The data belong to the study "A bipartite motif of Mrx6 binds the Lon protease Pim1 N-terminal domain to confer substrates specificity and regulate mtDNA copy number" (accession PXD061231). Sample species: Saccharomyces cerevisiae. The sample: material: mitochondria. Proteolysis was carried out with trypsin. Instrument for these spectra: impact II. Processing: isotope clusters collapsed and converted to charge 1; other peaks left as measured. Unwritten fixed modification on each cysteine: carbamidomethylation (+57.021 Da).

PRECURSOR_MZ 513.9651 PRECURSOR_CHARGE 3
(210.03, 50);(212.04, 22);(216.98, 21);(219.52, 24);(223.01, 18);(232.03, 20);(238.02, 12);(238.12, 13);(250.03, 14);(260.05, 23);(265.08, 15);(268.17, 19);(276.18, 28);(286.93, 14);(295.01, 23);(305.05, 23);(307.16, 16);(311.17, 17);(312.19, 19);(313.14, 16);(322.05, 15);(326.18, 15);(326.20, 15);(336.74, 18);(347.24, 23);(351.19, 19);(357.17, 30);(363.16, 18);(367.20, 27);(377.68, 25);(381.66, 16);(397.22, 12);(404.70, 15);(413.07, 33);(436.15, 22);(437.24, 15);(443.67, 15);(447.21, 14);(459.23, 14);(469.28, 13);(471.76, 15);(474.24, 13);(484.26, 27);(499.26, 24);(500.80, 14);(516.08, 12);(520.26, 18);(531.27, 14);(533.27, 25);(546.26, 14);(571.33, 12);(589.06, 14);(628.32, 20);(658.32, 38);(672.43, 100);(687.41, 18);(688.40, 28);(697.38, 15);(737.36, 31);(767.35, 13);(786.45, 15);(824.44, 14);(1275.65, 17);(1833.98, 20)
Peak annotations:
459.23,b4
658.32,b6
672.43,y6
688.40,y13-NH3^2
737.36,b7-H2O
First choice: M(ox)TPLAQPLPTLLTK - 60%
Measured neutral mass: 1538.873 Da